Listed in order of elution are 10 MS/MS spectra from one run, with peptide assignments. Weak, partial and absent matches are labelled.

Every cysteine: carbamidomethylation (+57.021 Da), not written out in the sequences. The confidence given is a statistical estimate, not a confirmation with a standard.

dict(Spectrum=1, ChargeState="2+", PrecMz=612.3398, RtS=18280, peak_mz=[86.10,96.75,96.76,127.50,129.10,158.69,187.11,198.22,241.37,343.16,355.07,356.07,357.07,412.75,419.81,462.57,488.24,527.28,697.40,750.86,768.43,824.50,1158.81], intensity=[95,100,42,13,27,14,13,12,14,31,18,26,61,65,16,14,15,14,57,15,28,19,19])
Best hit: LNDIAPLSQPR (probable, 90%)
Modified residues: none; Error: -1.6 ppm; Bonds covered: 3 of 10; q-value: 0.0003; Stretches of unproven order: L1-D3, P6-R11
Labelled peaks: y6 = 697.40 | y7 = 768.43 | b3 = 343.16 | b5 = 527.28 | imm. L/I = 86.10

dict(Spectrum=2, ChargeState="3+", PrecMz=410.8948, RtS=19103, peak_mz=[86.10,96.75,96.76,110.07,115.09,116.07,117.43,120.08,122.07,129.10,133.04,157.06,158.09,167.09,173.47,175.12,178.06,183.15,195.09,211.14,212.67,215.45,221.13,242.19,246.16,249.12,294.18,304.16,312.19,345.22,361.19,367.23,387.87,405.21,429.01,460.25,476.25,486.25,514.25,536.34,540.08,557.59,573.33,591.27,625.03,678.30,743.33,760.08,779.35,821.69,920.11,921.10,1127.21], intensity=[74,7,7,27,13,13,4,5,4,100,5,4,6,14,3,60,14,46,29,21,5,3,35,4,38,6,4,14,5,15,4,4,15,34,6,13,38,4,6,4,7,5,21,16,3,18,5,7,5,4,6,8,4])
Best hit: LKPITSDATER (secure, 98%)
Modified residues: none; Error: +0.8 ppm; Bonds covered: 8 of 10; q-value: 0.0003; Stretches of unproven order: L1-K2, P3-I4
Labelled peaks: y1 = 175.12 | y2 = 304.16 | y3 = 405.21 | y4 = 476.25 | y5 = 591.27 | y6 = 678.30 | y7 = 779.35 | b2 = 242.19 | y1-NH3 = 158.09 | y9-H2O²⁺ = 486.25 | b5-NH3 = 536.34 | b6-NH3²⁺ = 312.19 | int(PITSD) = 514.25 | imm. L/I = 86.10

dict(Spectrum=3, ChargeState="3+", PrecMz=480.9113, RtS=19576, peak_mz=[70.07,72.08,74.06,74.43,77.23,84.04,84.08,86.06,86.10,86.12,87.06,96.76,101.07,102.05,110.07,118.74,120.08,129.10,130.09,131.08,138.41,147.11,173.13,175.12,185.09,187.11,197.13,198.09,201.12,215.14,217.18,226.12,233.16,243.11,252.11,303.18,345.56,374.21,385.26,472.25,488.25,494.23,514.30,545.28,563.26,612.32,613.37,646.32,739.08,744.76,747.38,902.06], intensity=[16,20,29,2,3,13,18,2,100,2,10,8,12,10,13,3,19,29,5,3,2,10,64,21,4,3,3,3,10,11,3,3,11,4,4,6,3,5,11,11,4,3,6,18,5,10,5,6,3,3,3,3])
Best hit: GGHELSLTTGNAGAR (secure, 99%)
Modified residues: none; Error: +0.3 ppm; Bonds covered: 9 of 14; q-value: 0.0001; Stretches of unproven order: G1-H3, E4-L5, S6-L7, G13-A14
Labelled peaks: y1 = 175.12 | y3 = 303.18 | y4 = 374.21 | y5 = 488.25 | y6 = 545.28 | y7 = 646.32 | y8 = 747.38 | b3 = 252.11 | b5 = 494.23 | b6-H2O = 563.26 | a2 = 87.06 | int(GNA) = 243.11 | imm. T = 74.06 | imm. E-H2O = 84.04 | imm. L/I = 86.10 | imm. E = 102.05 | imm. H = 110.07

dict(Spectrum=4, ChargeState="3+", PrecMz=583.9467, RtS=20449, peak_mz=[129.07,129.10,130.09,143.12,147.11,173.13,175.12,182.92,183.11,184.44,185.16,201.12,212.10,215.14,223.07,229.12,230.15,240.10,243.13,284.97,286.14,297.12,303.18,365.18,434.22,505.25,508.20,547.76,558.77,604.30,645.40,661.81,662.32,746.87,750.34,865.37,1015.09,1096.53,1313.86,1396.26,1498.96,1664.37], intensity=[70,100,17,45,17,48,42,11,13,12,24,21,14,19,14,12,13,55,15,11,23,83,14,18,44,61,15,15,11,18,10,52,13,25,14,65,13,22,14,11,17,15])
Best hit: EQGLDLTKDNMAMQR (secure, 99%)
Modified residues: none; Error: -0.2 ppm; Bonds covered: 10 of 14; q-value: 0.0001; Stretches of unproven order: E1-Q2, G3-L4, T7-K8, N10-M11
Labelled peaks: y1 = 175.12 | y2 = 303.18 | y3 = 434.22 | y4 = 505.25 | y6 = 750.34 | y7 = 865.37 | y9²⁺ = 547.76 | y10²⁺ = 604.30 | y11²⁺ = 661.81 | y13²⁺ = 746.87 | b2-H2O = 240.10 | b3-H2O = 297.12 | b10-H2O = 1096.53 | int(LD-CO) = 201.12 | int(LT) = 215.14 | int(LD) = 229.12 | int(TK) = 230.15 | int(GLD) = 286.14

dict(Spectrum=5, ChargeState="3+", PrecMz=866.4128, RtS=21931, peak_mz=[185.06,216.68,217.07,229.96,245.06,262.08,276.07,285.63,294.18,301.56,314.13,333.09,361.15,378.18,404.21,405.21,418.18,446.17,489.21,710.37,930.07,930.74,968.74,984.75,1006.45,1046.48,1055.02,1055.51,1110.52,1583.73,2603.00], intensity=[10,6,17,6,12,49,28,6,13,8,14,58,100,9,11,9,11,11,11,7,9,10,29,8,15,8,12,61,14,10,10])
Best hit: M[+15.9949]NVQPSEVIFLDDSTKNCVGAEK (uncertain, 60%)
Labelled peaks: y4 = 404.21 | y14 = 1583.73 | b2 = 262.08 | b3 = 361.15 | b4 = 489.21 | y20-NH3²⁺ = 1110.52 | b2-NH3 = 245.06 | int(PSE) = 314.13

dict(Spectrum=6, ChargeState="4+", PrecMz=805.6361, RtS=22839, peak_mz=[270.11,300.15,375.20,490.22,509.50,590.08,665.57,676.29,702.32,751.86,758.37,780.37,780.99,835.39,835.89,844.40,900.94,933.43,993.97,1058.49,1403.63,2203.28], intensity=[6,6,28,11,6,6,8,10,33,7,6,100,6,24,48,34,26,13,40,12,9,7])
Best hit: ASSSDSKITNLEGELQGVNENLKEADDAER (probable, 90%)
Modified residues: none; Error: -0.7 ppm; Bonds covered: 11 of 29; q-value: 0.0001; Stretches of unproven order: A1-L11, G13-E14, N19-L22, K23-E24, A25-D26, A28-R30
Labelled peaks: y3 = 375.20 | y4 = 490.22 | y6 = 676.29 | y8 = 933.43 | y12 = 1403.63 | y12²⁺ = 702.32 | y13²⁺ = 751.86 | y14²⁺ = 780.37 | y15²⁺ = 844.40 | y16²⁺ = 900.94 | y18²⁺ = 993.97 | y19²⁺ = 1058.49 | y15-H2O²⁺ = 835.39 | y15-NH3²⁺ = 835.89 | b8-H2O = 758.37 | int(LEG) = 300.15

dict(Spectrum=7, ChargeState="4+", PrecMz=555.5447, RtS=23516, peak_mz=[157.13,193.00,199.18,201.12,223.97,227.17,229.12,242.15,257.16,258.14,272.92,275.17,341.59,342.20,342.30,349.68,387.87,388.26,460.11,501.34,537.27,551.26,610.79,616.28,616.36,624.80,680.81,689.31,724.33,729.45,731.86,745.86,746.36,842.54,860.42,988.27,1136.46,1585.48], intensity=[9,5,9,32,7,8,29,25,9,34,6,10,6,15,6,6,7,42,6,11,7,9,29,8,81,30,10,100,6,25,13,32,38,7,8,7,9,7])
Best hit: KIDEESERNFELIDILQK (probable, 90%)
Modified residues: none; Error: +0.7 ppm; Bonds covered: 8 of 17; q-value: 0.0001; Stretches of unproven order: K1-N9, Q17-K18
Labelled peaks: y2 = 275.17 | y3 = 388.26 | y4 = 501.34 | y5 = 616.36 | y6 = 729.45 | y7 = 842.54 | b9²⁺ = 551.26 | b10²⁺ = 624.80 | b11²⁺ = 689.31 | b12²⁺ = 745.86 | y2-H2O = 257.16 | y2-NH3 = 258.14 | b10-NH3²⁺ = 616.28 | b11-NH3²⁺ = 680.81 | int(LI-CO) = 199.18 | int(ID-CO) = 201.12 | int(LI) = 227.17 | int(ID) = 229.12 | int(LQ) = 242.15 | int(LID) = 342.20 | b12²⁺ 13C = 746.36

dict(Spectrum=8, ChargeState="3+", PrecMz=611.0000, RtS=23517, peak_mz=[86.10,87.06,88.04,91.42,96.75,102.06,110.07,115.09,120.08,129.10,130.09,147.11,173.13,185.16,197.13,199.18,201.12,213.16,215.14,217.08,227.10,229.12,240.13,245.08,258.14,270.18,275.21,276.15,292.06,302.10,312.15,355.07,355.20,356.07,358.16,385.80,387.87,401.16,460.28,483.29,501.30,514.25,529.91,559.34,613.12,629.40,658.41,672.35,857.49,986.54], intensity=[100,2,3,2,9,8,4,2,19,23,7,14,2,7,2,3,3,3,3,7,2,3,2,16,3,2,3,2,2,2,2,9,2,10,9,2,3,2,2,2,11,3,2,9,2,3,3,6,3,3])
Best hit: LDEGVIIGDGGFVVALEK (probable, 90%)
Modified residues: none; Error: +0.4 ppm; Bonds covered: 8 of 17; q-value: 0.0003; Stretches of unproven order: L1-D2, G4-V5, I6-F12, A15-L16
Labelled peaks: y1 = 147.11 | y2 = 276.15 | y4 = 460.28 | y5 = 559.34 | y6 = 658.41 | b2 = 229.12 | b3 = 358.16 | b5 = 514.25 | y1-H2O = 129.10 | y1-NH3 = 130.09 | y2-H2O = 258.14 | a2 = 201.12 | int(VI-CO) = 185.16 | int(VI) = 213.16 | int(DE-CO) = 217.08 | int(DE) = 245.08 | int(GVI) = 270.18 | int(DEG) = 302.10 | int(DEGV) = 401.16 | imm. L/I = 86.10 | imm. D = 88.04 | imm. E = 102.06 | imm. F = 120.08

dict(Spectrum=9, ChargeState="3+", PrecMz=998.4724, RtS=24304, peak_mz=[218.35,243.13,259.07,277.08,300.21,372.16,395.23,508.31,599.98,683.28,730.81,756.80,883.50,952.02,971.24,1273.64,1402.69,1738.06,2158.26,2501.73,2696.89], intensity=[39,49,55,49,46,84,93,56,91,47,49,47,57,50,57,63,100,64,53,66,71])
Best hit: EM[+15.9949]IESIDKDENGTIEFDEFVQLFTK (uncertain, 60%)
Labelled peaks: y3 = 395.23 | y4 = 508.31 | y10 = 1273.64 | y11 = 1402.69 | b2 = 277.08 | b2-H2O = 259.07 | b3-H2O = 372.16 | b13-H2O²⁺ = 730.81 | int(IE) = 243.13

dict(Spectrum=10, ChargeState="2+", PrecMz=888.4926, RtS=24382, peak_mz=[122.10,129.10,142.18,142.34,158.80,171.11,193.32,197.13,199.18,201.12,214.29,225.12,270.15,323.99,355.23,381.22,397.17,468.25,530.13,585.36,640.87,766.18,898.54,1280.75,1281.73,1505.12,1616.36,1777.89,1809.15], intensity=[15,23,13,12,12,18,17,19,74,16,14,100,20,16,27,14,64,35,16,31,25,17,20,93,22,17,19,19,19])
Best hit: [-17.0265]-QLDGVPTAIEALPEIVK (probable, 90%)
Modified residues: cyclisation to pyroglutamate on the N-terminus; Error: -0.6 ppm; Bonds covered: 5 of 16; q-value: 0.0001; Stretches of unproven order: Q1-L2, D3-G4, P6-I9, E10-L12, P13-K17
Labelled peaks: y5 = 585.36 | y8 = 898.54 | y12 = 1280.75 | y12²⁺ = 640.87 | b2 = 225.12 | b4 = 397.17 | y1-H2O = 129.10 | a2 = 197.13 | int(PTA) = 270.15

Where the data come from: The specimen is from Trichoplax sp. H2. Sample conditions: material: whole animals. The protease used was trypsin. Acquired on Q Exactive with HCD.